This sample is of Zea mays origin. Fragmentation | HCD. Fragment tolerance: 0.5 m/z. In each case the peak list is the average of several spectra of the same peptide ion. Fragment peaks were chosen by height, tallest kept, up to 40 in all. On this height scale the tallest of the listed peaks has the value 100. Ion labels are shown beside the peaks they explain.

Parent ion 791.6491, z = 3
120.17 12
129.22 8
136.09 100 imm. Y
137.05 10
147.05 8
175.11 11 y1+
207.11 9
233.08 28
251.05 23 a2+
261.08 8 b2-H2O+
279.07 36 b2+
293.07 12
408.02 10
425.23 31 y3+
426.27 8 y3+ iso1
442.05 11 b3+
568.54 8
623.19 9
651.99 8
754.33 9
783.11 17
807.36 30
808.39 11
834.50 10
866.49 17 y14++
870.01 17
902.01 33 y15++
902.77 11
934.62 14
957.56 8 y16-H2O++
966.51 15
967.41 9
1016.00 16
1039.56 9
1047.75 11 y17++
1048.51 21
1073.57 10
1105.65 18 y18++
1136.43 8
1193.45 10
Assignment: YDYEAC(+57.02)ESHSANQM(+15.99)MDHLR
Conf.: weak, 50%
Next best: YDYEAC(+57.02)ESHSANQMM(+15.99)DHLR [very weak, 35%]
These differ only in where the modification sits.